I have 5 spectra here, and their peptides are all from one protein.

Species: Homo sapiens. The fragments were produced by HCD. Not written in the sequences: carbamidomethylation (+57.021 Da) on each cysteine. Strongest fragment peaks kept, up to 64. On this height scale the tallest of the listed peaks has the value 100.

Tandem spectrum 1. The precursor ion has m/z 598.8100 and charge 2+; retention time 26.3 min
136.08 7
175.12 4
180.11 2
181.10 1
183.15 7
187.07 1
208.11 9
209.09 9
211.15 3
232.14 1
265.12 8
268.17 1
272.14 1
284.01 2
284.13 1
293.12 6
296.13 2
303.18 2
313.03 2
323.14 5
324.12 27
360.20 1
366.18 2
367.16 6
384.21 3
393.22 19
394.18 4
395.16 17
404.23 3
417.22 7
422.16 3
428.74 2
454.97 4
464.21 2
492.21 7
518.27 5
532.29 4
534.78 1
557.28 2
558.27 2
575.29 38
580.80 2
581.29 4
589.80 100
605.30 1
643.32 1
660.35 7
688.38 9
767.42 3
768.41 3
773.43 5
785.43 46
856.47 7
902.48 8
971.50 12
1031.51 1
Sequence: QPDAPLGTGANR
Certainty: 99%
Fragment ions: y1 175.12, y3 360.20, y4 417.22, y5 518.27, y6 575.29, y7 688.38, y8 785.43, y8²⁺ 393.22, y9 856.47, y9²⁺ 428.74, y10 971.50, y11²⁺ 534.78, y2-NH3 272.14, y6-H2O 557.28, y6-NH3 558.27, y8-H2O 767.42, y8-H2O²⁺ 384.21, b2-H2O 208.11, b2-NH3 209.09, b3-H2O 323.14, b3-NH3 324.12, b4-H2O 394.18, b4-NH3 395.16, b5-NH3 492.21, b6-NH3 605.30, p-H2O²⁺ 589.80, internal PL-CO 183.15, internal DA 187.07, internal PL 211.15, internal PLG 268.17, internal PDA 284.13

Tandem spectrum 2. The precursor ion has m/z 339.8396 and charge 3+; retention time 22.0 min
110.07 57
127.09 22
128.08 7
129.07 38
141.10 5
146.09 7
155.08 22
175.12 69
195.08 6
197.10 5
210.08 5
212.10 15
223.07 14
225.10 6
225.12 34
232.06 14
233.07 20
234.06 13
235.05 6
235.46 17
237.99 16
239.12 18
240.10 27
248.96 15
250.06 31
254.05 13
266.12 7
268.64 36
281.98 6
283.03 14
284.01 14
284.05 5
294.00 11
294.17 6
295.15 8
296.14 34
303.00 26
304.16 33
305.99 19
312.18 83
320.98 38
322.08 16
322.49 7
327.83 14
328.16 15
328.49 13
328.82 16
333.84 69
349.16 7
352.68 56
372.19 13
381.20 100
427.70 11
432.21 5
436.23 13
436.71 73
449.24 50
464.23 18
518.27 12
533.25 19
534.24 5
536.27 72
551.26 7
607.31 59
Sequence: QQGPASHHR
Certainty: 99%
Fragment ions: y1 175.12, y2 312.18, y3 449.24, y3²⁺ 225.12, y4 536.27, y4²⁺ 268.64, y5 607.31, y5²⁺ 304.16, y6²⁺ 352.68, y6³⁺ 235.46, y7²⁺ 381.20, y2-H2O 294.17, y2-NH3 295.15, y7-H2O²⁺ 372.19, y8-NH3²⁺ 436.71, b2-H2O 239.12, b2-NH3 240.10, b3-H2O 296.14, b5-H2O 464.23, b6-H2O 551.26, p-H2O³⁺ 333.84, internal GP-CO 127.09, internal GP 155.08, internal SH 225.10, imm H 110.07

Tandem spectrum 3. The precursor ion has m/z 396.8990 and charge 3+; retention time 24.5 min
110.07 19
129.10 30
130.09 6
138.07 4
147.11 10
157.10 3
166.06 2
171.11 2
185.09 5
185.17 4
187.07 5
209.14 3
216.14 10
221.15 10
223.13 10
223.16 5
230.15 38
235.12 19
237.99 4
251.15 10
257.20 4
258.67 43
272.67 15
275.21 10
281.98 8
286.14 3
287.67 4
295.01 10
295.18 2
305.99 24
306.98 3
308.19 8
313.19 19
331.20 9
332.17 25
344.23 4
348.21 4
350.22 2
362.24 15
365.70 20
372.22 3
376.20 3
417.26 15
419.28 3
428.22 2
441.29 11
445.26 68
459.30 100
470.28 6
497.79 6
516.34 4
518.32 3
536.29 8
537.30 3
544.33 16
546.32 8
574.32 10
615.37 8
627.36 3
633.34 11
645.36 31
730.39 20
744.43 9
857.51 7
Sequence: PPHLVADPSKK
Certainty: 99%
Fragment ions: y1 147.11, y2 275.21, y3 362.24, y4 459.30, y4²⁺ 230.15, y5 574.32, y5²⁺ 287.67, y6 645.36, y7 744.43, y8 857.51, y9²⁺ 497.79, y10²⁺ 546.32, b3 332.17, b4 445.26, b4²⁺ 223.13, b5 544.33, b5²⁺ 272.67, b6 615.37, b6²⁺ 308.19, b7 730.39, b7²⁺ 365.70, y1-H2O 129.10, y1-NH3 130.09, y2-H2O 257.20, y3-H2O 344.23, y4-H2O 441.29, y4-H2O²⁺ 221.15, y6-H2O 627.36, a4 417.26, a5 516.34, internal PS-CO 157.10, internal VA 171.11, internal PS 185.09, internal AD 187.07, internal SK 216.14, internal HL-CO 223.16, internal PH 235.12, internal HL 251.15, internal VAD 286.14, internal PSK-H2O 295.18, internal PSK 313.19, internal PHL 348.21, internal HLV 350.22, internal DPSK 428.22, internal PHLVAD 633.34, imm H 110.07

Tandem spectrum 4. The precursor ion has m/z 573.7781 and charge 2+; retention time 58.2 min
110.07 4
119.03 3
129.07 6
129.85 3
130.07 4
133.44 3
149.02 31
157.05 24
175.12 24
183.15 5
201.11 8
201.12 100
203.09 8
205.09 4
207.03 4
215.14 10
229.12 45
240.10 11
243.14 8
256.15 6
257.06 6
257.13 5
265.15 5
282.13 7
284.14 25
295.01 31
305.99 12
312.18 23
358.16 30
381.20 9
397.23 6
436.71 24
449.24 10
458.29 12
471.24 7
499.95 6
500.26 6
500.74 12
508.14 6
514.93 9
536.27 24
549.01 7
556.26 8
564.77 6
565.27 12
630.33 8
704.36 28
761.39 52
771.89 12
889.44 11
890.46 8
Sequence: EQQGPASHHR
Certainty: 99%
Fragment ions: y1 175.12, y2 312.18, y3 449.24, y4 536.27, y6 704.36, y7 761.39, y7²⁺ 381.20, y8 889.44, y8-NH3²⁺ 436.71, y9-NH3²⁺ 500.74, b2-H2O 240.10, p-H2O²⁺ 564.77, p-NH3²⁺ 565.27, imm H 110.07

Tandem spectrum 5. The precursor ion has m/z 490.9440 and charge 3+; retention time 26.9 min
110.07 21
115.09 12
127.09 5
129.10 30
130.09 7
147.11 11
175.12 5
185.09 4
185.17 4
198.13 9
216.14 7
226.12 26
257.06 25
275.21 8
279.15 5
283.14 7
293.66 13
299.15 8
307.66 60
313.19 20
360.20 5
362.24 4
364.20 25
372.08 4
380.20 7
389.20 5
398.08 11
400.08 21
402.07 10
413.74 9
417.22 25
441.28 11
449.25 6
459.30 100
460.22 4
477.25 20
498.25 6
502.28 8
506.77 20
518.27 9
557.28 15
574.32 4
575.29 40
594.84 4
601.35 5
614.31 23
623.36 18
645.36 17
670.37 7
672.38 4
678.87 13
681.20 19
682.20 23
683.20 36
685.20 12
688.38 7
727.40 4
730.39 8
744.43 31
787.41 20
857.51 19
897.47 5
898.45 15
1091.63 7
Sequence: PQGPPHLVADPSKK
Certainty: 99%
Fragment ions: y1 147.11, y2 275.21, y3 362.24, y4 459.30, y5 574.32, y6 645.36, y7 744.43, y8 857.51, y10 1091.63, y11²⁺ 594.84, y12²⁺ 623.36, b2 226.12, b3 283.14, b4 380.20, b5 477.25, b6 614.31, b6²⁺ 307.66, b7²⁺ 364.20, b8²⁺ 413.74, b9²⁺ 449.25, b10²⁺ 506.77, y1-H2O 129.10, y1-NH3 130.09, y4-H2O 441.28, y13-NH3²⁺ 678.87, b5-NH3 460.22, b6-NH3²⁺ 299.15, b10-NH3²⁺ 498.25, a2 198.13, internal PS 185.09, internal SK 216.14, internal PSK 313.19, internal GPPH 389.20, imm H 110.07

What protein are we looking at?
Gastrin (GAST, P01350).

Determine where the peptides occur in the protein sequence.
QPDAPLGTGANR (29-40), EQQGPASHHR (48-57), QQGPASHHR (49-57), PQGPPHLVADPSKK (62-75), PPHLVADPSKK (65-75).

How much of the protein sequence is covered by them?
Coverage: 36 of 101 residues, 36%.